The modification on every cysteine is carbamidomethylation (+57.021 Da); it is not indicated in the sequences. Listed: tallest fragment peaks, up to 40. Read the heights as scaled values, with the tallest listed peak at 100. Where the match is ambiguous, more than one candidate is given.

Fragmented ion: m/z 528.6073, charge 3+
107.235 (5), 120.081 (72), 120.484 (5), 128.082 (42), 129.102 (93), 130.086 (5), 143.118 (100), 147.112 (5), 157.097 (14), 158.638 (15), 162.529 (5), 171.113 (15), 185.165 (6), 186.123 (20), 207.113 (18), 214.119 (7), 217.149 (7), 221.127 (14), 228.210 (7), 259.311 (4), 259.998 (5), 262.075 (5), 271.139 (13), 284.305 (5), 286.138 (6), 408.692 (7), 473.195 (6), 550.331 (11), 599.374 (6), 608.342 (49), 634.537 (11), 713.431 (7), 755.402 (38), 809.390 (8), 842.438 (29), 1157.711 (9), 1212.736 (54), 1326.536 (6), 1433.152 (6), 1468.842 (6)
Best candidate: GLAQGTDVSFGSFGLK
Certainty: fairly high, 90%
Other contenders: none
Elemental formula: C71H110N18O23; Theoretical neutral mass: 1582.7991 Da; Mass error: +0.6 ppm; Share of listed intensity explained: 55%; Backbone bonds with an ion: 5 of 15; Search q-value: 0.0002; From protein: Large ribosomal subunit protein uL16 (rplP, P0ADY9); Protein positions: 19-34; Protein's organism: Escherichia coli; Residues the ladder does not order: G1-L2, A3-V8, G11-L15
Assigned peaks: 120.081 is imm F | 129.102 is y1-H2O | 130.086 is y1-NH3 | 143.118 is a2 | 147.112 is y1 | 171.113 is b2 | 608.342 is y6 | 755.402 is y7 | 842.438 is y8

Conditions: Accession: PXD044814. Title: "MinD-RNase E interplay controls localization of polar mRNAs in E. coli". The sample analysed here came from Escherichia coli. Conditions of this sample: strain: chi1488 (minicell-producing); material: minicells (cell poles); extract: anti-GFP pull-down of MS2-GFP-bound RNA, on-bead tryptic digest. For digestion, trypsin was used. The measurements were made on Q Exactive Plus. Peaks come from MaxQuant's processed lists, in which most multiply charged fragments are given as 1+.